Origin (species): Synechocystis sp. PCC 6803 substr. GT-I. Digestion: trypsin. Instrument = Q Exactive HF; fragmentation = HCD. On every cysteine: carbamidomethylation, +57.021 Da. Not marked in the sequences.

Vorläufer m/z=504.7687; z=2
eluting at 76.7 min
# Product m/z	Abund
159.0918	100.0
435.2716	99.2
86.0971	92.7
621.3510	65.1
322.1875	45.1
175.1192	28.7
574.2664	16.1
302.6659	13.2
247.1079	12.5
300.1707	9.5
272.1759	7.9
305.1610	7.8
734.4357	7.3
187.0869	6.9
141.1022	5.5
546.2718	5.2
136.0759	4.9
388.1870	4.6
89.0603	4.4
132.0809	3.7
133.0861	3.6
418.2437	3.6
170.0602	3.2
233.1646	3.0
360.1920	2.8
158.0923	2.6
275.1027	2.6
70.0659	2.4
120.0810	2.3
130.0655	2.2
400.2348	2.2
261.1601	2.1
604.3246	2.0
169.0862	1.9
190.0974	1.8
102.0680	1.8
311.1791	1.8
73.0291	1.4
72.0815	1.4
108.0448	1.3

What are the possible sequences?
#1 (pyro)-QYLWLFR (0.99)

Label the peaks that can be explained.
y1 175.1192, y2 322.1875, y3 435.2716, y4 621.3510, y4++ 311.1791, y5 734.4357, b2 275.1027, b3 388.1870, b4 574.2664, y1-NH3 158.0923, y2-NH3 305.1610, y3-NH3 418.2437, y4-NH3 604.3246, y4-NH3++ 302.6659, a2 247.1079, a3 360.1920, a4 546.2718, int. LF-CO 233.1646, int. LF 261.1601, int. LW-CO 272.1759, int. LW 300.1707, imm. L/I 86.0971, imm. F 120.0810, imm. Y 136.0759, imm. W 159.0918

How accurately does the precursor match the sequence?
The calculated m/z equals 504.7687; accordingly, the error equals 0.0 ppm.

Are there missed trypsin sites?
There are none.

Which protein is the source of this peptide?
Glucose-1-phosphate adenylyltransferase (glgC, P52415), residues 116 to 122.